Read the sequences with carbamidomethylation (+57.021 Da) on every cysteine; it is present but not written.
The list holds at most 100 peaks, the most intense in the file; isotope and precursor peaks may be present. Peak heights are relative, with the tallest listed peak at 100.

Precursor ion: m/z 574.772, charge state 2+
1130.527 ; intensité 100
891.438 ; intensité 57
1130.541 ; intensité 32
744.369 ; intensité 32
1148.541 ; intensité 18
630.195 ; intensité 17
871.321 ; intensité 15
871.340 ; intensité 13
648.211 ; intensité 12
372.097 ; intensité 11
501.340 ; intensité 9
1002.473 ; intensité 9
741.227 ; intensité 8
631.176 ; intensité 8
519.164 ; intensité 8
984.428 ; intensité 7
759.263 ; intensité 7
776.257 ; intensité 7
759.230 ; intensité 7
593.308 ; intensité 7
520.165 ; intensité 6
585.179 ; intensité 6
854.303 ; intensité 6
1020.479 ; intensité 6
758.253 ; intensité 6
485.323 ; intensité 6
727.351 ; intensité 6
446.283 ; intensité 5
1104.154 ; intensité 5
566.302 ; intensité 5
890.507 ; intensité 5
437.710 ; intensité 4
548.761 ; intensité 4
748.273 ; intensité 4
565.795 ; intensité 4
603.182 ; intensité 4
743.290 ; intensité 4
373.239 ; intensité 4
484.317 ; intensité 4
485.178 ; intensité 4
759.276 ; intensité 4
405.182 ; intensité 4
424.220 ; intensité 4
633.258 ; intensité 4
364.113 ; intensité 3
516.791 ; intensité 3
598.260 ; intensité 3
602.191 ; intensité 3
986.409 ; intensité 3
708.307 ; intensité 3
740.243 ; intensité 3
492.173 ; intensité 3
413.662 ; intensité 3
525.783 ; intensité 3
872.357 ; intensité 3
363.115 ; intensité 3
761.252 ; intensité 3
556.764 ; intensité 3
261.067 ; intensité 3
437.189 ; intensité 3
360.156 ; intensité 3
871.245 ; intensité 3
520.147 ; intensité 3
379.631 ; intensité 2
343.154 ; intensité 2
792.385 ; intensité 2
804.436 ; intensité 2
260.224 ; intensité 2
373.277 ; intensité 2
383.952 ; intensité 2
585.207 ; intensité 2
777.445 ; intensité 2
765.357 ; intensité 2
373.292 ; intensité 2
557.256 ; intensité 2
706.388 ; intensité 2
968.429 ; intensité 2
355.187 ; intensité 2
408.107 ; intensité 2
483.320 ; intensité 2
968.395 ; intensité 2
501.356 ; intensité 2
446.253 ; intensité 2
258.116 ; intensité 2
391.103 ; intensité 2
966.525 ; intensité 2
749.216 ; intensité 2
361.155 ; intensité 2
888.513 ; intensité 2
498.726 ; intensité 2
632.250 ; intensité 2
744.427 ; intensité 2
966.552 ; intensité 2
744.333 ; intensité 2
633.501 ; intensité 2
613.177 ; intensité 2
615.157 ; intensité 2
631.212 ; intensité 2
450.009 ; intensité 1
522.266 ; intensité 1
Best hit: QEFY[Phospho]QLLK (prob. 99%)
Formula: C51H78N11O17P | Theoretical neutral mass: 1147.5315 Da | Matched intensity: 41% | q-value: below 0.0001 | Source protein: Ran-binding protein 6 (RANBP6, O60518) | Residues: 17-24 | Organism: Homo sapiens | Measured neutral mass: 1147.529 Da | Order not shown by the fragments: L6-K8
Explained peaks:
y3	373.277
b3	405.182
y6-NH3++	437.710
y4-NH3	484.317
internal Y[Phospho]QL	485.178
y4	501.340
internal FY[Phospho]Q	519.164
internal EFY[Phospho]	520.147
p-H3PO4++	525.783
internal Y[Phospho]QLL	598.260
b4-H2O	630.195
b4-NH3	631.176
internal FY[Phospho]QL	632.250
b4	648.211
y5-NH3	727.351
y5	744.369
a5	748.273
b5-H2O	758.253
b5-NH3	759.230
b5	776.257
b6-H2O	871.340
y6	891.438
b7-H2O	984.428
y7-H2O	1002.473
y7	1020.479
p	1148.541

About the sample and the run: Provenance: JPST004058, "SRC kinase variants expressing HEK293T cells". Species sampled: Homo sapiens. Recorded for this sample: strain: HEK293T; material: cell lysate; extract: TiO2 phosphopeptide enrichment. Cleavage enzyme: trypsin.